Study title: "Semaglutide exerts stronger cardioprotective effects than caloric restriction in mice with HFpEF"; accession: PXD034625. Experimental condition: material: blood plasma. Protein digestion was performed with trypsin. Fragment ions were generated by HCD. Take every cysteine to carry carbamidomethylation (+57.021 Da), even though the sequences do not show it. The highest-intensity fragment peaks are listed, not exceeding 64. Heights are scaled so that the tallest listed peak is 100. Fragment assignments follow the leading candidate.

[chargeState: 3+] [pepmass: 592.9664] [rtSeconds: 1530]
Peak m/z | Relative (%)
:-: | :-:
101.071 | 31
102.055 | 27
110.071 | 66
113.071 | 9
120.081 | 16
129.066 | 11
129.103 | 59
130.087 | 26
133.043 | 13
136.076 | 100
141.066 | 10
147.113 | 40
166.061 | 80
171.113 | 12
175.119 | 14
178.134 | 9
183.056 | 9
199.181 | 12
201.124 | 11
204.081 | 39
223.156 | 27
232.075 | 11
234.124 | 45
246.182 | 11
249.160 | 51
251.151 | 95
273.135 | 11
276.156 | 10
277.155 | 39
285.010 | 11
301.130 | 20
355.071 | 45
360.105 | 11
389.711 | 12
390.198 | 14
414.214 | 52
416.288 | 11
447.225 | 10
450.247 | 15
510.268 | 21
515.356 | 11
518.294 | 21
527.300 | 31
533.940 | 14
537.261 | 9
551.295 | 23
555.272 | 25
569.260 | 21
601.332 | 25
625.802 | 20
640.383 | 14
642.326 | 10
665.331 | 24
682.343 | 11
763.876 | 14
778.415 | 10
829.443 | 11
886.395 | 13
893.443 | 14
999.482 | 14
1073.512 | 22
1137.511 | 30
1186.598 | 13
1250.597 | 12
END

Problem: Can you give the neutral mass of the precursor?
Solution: 1775.877 Da, obtained as 3 × (m/z − 1.00728).

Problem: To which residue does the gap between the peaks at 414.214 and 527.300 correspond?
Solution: Subtraction gives 113.086, which matches the residue mass of leucine or isoleucine (L/I) (113.084).

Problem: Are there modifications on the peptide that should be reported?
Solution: Yes, the peptide carries deamidation on N6 and oxidation on M10.

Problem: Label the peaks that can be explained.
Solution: imm. Y = 136.076, b2+ = 251.151, imm. H = 110.071, y1-H2O+ = 129.103, b3+ = 414.214, internal YL-CO = 249.160, y1+ = 147.113, internal YL = 277.155, b4+ = 527.300, y9+ = 1137.511, imm. E = 102.055, a2+ = 223.156, y1-NH3+ = 130.087, y13+++ = 555.272, y5-CH4SO+ = 601.332, y5+ = 665.331, y9-CH4SO+ = 1073.512, y9++ = 569.260, y4+ = 518.294, internal HY = 301.130, y10++ = 625.802, y3+ = 390.198, y12++ = 763.876, b8+ = 999.482, y7+ = 893.443, b5+ = 640.383, y10-CH4SO+ = 1186.598, y6++ = 389.711, y10+ = 1250.597, y7-CH4SO+ = 829.443, internal HY-CO = 273.135, internal N(+0.98)ED = 360.105, y11++ = 682.343, y6+ = 778.415, y2+ = 276.156, y7++ = 447.225, y9-CH4SO++ = 537.261

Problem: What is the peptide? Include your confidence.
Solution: IHYLLN(+0.98)EDIM(+15.99)KNEK
How sure: probable